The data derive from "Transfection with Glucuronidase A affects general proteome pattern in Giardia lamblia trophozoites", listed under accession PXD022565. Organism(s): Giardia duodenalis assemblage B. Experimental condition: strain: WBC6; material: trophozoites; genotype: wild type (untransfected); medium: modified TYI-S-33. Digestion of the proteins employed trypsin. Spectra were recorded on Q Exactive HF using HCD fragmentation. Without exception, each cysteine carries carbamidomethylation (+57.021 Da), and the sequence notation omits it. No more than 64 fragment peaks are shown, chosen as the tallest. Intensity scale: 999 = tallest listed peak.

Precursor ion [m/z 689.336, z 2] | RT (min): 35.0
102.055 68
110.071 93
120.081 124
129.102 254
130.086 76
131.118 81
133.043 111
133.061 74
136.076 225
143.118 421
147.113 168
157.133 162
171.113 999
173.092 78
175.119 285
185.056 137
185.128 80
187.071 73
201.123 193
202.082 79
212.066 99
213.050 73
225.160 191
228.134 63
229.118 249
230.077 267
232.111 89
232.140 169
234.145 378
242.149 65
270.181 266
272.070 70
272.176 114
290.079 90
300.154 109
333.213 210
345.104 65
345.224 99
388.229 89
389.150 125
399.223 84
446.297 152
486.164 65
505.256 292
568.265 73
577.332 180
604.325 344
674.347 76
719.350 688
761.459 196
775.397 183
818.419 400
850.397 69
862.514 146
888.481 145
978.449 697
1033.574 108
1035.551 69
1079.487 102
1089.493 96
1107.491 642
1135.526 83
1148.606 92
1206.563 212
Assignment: DNDGNTALMLVSK (confidence 99%)
PTMs: none
Formula: C56H96N16O22S
Calculated mass: 1376.6606 Da
Explained intensity: 21%
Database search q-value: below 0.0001
Residues whose order the peaks leave open: D1-N2, G4-N5, A7-L8
Fragment ions:
102.055 68 unknown
110.071 93 unknown
120.081 124 unknown
129.102 254 y(1)-H2O
130.086 76 y(1)-NH3
131.118 81 unknown
133.043 111 unknown
133.061 74 unknown
136.076 225 unknown
143.118 421 unknown
147.113 168 y(1)
157.133 162 unknown
171.113 999 unknown
173.092 78 unknown
175.119 285 unknown
185.056 137 unknown
185.128 80 unknown
187.071 73 unknown
201.123 193 unknown
202.082 79 a(2)
212.066 99 b(2)-H2O
213.050 73 b(2)-NH3
225.160 191 unknown
228.134 63 unknown
229.118 249 unknown
230.077 267 b(2)
232.111 89 unknown
232.140 169 unknown
234.145 378 y(2)
242.149 65 unknown
270.181 266 unknown
272.070 70 unknown
272.176 114 unknown
290.079 90 unknown
300.154 109 unknown
333.213 210 y(3)
345.104 65 b(3)
345.224 99 unknown
388.229 89 unknown
389.150 125 unknown
399.223 84 unknown
446.297 152 y(4)
486.164 65 unknown
505.256 292 unknown
568.265 73 unknown
577.332 180 y(5)
604.325 344 unknown
674.347 76 unknown
719.350 688 unknown
761.459 196 y(7)
775.397 183 unknown
818.419 400 unknown
850.397 69 unknown
862.514 146 y(8)
888.481 145 unknown
978.449 697 unknown
1033.574 108 y(10)
1035.551 69 unknown
1079.487 102 unknown
1089.493 96 unknown
1107.491 642 unknown
1135.526 83 unknown
1148.606 92 y(11)
1206.563 212 unknown
Likely co-fragmented peptide: VAVECVDVCLGR (2+), giving 171.113 = b(2) | 175.119 = y(1) | 232.140 = y(2) | 270.181 = b(3) | 345.224 = y(3) | 399.223 = b(4) | 505.256 = y(4) | 604.325 = y(5) | 719.350 = y(6) | 818.419 = y(7) | 978.449 = y(8) | 1107.491 = y(9) | 1206.563 = y(10)